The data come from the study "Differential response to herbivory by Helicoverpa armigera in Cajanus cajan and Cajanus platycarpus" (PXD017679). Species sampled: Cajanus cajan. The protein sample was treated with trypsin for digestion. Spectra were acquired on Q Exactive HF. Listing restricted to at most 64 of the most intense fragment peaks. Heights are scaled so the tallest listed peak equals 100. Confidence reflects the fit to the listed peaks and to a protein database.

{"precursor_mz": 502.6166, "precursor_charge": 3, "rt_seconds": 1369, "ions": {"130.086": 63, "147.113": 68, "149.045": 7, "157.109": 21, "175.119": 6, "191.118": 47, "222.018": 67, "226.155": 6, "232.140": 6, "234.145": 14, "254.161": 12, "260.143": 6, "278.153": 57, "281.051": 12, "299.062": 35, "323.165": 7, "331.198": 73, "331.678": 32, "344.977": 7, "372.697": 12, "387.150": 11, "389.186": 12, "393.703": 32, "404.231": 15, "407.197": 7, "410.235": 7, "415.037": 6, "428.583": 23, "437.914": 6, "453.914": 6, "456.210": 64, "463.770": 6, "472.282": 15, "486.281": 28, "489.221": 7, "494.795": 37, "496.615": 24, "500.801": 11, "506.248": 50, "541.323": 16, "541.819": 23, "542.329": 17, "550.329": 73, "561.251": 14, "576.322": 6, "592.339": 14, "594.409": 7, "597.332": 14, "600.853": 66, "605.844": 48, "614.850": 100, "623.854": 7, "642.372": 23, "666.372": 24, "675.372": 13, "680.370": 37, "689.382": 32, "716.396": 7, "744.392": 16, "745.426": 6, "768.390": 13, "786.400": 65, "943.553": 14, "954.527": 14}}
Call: RPHDRVPLKEMK
Confidence in the match: 99%
Alternatives: none in contention
Mods: none
Explained intensity: 48%
Backbone bonds with an ion: 9 of 11
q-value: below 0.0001
Neutral mass: 1504.828 Da
Ions assigned: [(147.113, "y1"), (278.153, "y2"), (407.197, "y3"), (745.426, "y6"), (500.801, "y8 2+"), (675.372, "y11 2+"), (254.161, "b2"), (506.248, "b4"), (331.678, "b5 2+"), (486.281, "b8 2+"), (550.329, "b9 2+"), (614.850, "b10 2+"), (680.370, "b11 2+"), (130.086, "y1-NH3"), (260.143, "y2-H2O"), (389.186, "y3-H2O"), (666.372, "y11-H2O 2+"), (489.221, "b4-NH3"), (323.165, "b5-NH3 2+"), (744.392, "b6-NH3"), (372.697, "b6-NH3 2+"), (954.527, "b8-NH3"), (541.323, "b9-H2O 2+"), (541.819, "b9-NH3 2+"), (605.844, "b10-H2O 2+"), (496.615, "parent-H2O 3+")]